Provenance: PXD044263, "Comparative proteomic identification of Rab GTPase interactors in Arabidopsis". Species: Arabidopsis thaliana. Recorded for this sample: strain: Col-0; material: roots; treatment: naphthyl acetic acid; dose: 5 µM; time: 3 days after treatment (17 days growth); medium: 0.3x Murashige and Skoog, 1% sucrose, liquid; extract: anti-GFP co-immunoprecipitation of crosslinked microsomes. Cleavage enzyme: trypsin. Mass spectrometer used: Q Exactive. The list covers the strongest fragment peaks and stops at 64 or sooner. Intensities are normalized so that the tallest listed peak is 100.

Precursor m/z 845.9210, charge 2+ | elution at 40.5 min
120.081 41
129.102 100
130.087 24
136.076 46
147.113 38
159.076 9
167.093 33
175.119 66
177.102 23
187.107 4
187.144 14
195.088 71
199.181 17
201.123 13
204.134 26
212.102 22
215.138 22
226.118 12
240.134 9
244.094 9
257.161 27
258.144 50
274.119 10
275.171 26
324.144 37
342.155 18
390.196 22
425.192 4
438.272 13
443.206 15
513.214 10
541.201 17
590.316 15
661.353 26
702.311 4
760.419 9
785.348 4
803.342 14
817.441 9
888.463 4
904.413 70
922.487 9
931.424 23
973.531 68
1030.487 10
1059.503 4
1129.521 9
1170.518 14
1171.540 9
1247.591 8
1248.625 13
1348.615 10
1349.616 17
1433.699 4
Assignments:
147.113 y1+
275.171 y2+
390.196 y3+
590.316 y5+
661.353 y6+
760.419 y7+
817.441 y8+
888.463 y9+
1248.625 y13+
195.088 b2+
342.155 b3+
443.206 b4+
702.311 b7+
931.424 b10+
1030.487 b11+
129.102 y1-H2O+
130.087 y1-NH3+
257.161 y2-H2O+
258.144 y2-NH3+
324.144 b3-H2O+
425.192 b4-H2O+
785.348 b8-H2O+
167.093 a2+
159.076 internal AS
201.123 internal SL
244.094 internal DQ
120.081 F immonium
Peptide: HGFTSTATAGVASLDQK
Est. probability: 0.99
Mods: none
Monoisotopic mass: 1689.8322 Da
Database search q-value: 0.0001
Observed mass: 1689.827 Da
Residues the ladder does not order: H1-G2, S5-A7, S13-L14